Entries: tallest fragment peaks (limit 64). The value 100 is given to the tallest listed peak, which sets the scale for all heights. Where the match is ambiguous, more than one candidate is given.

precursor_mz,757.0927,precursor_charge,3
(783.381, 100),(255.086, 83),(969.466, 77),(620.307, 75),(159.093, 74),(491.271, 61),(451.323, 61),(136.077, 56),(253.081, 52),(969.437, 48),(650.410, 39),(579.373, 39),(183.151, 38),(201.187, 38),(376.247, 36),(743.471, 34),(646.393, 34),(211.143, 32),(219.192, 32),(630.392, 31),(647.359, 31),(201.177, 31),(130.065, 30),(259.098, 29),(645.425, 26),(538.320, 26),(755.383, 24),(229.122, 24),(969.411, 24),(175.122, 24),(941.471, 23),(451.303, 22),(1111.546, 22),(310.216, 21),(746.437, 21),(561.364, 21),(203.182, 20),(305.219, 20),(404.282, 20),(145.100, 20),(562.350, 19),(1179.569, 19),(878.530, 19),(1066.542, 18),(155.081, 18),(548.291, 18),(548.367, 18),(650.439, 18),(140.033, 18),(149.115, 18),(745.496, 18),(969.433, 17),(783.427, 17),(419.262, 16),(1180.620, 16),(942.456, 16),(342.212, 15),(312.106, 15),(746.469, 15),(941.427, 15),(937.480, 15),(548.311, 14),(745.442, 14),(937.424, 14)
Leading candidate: [+304.2054]-ADEYWPLVLDIAQK[+304.2054]
Posterior probability: 99%
Modifications: an iTRAQ 8-plex tag on the N-terminus and an iTRAQ 8-plex tag on K14
Formula: C92[13C]14H165N23[15N]2O29
Theoretical neutral mass: 2268.2615 Da
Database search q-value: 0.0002
From protein: tyrosine--tRNA ligase (Ahy_A02g005636, A0A445E7G1)
Observed mass: 2268.256 Da
Labelled peaks: 136.08 = imm. Y, 159.09 = imm. W, 376.25 = b1, 451.32 = y1, 491.27 = b2, 538.32 = PLVLD internal, 561.36 = y2-H2O, 562.35 = y2-NH3, 579.37 = y2, 620.31 = b3, 650.41 = y3, 746.47 = y4-NH3, 755.38 = a4, 783.38 = b4, 878.53 = y5, 969.47 = b5, 1179.57 = b7

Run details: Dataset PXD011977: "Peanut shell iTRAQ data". The sample is from Arachis hypogaea. The sample: run type: fraction series; material: shell; extract: high-pH reversed-phase peptide fraction; itraq channels: mixed treatment conditions. Cleavage enzyme: trypsin. Instrument for these spectra: TripleTOF 5600.